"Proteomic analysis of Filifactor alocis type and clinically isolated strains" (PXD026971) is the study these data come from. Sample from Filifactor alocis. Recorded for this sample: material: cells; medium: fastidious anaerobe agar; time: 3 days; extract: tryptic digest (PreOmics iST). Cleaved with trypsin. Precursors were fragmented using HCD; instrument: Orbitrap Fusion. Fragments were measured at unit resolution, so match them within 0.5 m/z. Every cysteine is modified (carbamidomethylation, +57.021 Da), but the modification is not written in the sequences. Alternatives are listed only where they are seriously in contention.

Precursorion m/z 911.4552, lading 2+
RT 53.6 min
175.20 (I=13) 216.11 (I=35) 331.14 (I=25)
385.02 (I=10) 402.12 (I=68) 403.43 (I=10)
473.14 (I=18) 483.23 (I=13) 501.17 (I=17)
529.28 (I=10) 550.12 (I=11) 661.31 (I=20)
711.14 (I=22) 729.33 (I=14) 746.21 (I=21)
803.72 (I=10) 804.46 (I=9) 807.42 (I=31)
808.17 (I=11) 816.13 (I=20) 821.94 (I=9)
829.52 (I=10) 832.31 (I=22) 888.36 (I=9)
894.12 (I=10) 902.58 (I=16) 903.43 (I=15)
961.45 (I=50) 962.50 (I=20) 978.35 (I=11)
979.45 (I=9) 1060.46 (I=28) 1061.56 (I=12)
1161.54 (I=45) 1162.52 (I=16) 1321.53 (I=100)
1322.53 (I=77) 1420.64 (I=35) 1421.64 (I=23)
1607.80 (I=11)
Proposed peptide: NTDAVCTVESTDIIKR 0.99
Modified residues: only the fixed ones
Monoisotopic mass: 1820.8938 Da
Precursor error: +1.1 ppm
Backbone bonds with an ion: 10 of 15
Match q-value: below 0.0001
Source protein: Type IV pilus assembly protein PilM (HMPREF0389_00416, D6GS60)
Residues: 108-123
Protein's organism: Filifactor alocis
Fragment matches: 175.20: y1, 216.11: b2, 331.14: b3, 385.02: b4-17, 402.12: b4, 473.14: a5, 483.23: b5-18, 501.17: b5, 529.28: y4, 661.31: b6 or y11^2, 711.14: y12^2, 746.21: y13^2, 803.72: y14^2, 832.31: y7, 902.58: parent-18^2, 961.45: y8, 962.50: y8 iso1, 1060.46: y9, 1061.56: y9 iso1, 1161.54: y10, 1162.52: y10 iso1, 1321.53: y11, 1322.53: y11 iso1, 1420.64: y12, 1421.64: y12 iso1